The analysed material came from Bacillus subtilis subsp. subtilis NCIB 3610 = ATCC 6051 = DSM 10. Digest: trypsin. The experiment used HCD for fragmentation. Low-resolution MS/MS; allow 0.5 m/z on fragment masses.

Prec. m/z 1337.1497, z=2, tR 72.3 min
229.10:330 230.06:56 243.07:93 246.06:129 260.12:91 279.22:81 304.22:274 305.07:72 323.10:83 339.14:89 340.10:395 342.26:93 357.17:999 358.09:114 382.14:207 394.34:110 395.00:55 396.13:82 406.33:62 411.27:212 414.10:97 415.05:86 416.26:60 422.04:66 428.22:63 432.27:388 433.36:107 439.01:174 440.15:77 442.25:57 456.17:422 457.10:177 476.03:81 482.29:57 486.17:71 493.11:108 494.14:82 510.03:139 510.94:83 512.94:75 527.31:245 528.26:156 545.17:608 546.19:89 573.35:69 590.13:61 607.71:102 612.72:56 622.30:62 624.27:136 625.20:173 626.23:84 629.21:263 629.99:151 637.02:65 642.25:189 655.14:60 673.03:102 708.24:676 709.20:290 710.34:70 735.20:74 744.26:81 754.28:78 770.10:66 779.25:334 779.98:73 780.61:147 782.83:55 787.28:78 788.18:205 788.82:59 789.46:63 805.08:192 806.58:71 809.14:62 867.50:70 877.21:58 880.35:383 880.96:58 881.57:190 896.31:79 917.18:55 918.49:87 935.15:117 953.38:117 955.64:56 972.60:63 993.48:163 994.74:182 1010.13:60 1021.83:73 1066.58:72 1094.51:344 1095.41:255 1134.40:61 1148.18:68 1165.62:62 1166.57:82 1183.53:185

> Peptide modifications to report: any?
No, nothing to report.

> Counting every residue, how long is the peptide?
23 amino acid residues.

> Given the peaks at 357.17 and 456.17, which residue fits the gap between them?
The two peaks differ by 99.00; this matches valine (V), residue mass 99.07.

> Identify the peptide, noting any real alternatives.
NNQVADYFNDVLADTLTAYLQER - 0.99

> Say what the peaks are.
b2 229.10, y2 304.22, b3-H2O 339.14, b3-NH3 340.10, b3 357.17, b3+i 358.09, y3-H2O 414.10, a4 428.22, y3 432.27, y3+i 433.36, b4-NH3 439.01, b4 456.17, b4+i 457.10, b5 527.31, y4 545.17, y4+i 546.19, b6-H2O 624.27, b6-NH3 625.20, b6-NH3+i 626.23, b6 642.25, y5 708.24, y5+i 709.20, y6 779.25, b7-H2O 787.28, b7-NH3 788.18, y7 880.35, y16²⁺ or b8-NH3 935.15, y8 993.48, b9 1066.58, y9 1094.51, y9+i 1095.41

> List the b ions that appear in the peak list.
b2, b3, b4, b5, b6 and b9.

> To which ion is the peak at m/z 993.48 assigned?
The signal at m/z 993.48 corresponds to y8, namely the last 8 residues (LTAYLQER), charge 1+.